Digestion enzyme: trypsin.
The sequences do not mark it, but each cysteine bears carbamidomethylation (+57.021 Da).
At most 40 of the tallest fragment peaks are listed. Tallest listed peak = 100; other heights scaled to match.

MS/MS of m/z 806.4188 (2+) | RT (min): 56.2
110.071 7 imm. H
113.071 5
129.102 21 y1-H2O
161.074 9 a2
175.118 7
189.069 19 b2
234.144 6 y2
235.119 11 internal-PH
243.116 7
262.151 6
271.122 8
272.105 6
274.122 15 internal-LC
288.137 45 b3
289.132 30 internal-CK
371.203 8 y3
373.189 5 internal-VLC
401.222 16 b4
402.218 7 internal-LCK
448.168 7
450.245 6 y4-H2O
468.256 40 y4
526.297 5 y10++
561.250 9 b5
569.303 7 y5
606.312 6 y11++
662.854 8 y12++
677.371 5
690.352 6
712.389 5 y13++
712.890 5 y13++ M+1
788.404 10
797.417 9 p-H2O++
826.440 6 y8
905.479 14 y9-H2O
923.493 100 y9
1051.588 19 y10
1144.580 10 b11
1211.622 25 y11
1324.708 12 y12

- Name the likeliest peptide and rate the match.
  GMVLCKPGSITPHSK (confidence 99%)

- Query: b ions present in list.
  b2, b3, b4, b5 and b11.

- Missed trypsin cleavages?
  Zero.

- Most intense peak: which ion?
  The identity of the m/z 923.493 peak is y9: the last 9 residues (PGSITPHSK), charge 1+.

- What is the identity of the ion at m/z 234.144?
  m/z 234.144 corresponds to y2, i.e. the last 2 residues (SK), charge 1+.